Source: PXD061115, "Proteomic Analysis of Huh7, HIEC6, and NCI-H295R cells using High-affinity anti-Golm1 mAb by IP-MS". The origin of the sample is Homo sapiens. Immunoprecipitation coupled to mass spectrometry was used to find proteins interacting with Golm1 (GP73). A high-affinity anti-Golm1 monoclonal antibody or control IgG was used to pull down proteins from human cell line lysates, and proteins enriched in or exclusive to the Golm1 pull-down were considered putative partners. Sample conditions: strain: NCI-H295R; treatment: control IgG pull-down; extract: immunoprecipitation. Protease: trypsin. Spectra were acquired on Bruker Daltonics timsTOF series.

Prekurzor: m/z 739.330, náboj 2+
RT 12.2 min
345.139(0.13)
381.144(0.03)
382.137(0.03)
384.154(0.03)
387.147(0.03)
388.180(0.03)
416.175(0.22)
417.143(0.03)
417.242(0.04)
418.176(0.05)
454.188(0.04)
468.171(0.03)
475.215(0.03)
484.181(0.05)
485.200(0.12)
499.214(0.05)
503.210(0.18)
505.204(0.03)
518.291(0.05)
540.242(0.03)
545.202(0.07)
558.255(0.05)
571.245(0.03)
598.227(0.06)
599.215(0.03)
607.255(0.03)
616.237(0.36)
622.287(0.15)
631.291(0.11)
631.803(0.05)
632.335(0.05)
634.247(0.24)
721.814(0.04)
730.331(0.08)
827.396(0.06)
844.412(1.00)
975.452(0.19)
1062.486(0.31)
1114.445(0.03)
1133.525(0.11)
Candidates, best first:
* TDQASMPDNTAAQK, probability 99%
Modifications: none; Chemical formula: C58H96N18O25S; Theoretical neutral mass: 1476.6515 Da; Matched intensity: 85%; Bonds covered: 8 of 13; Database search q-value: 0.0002; Neutral mass: 1476.645 Da; Specificity: one end was not made by the enzyme
Assigned peaks: 345.14 b3 | 388.18 a4 | 416.18 b4 | 417.24 y4 | 418.18 int. QASM | 475.22 a5 | 485.20 b5-H2O | 499.21 int. PDNTA | 503.21 b5 | 518.29 y5 | 558.26 y11-H2O++ | 616.24 b6-H2O | 622.29 y12-H2O++ | 631.29 y12++ | 632.34 y6 | 634.25 b6 | 730.33 prec-H2O++ | 827.40 y8-NH3 | 844.41 y8 | 975.45 y9 | 1062.49 y10 | 1114.45 b11-H2O | 1133.53 y11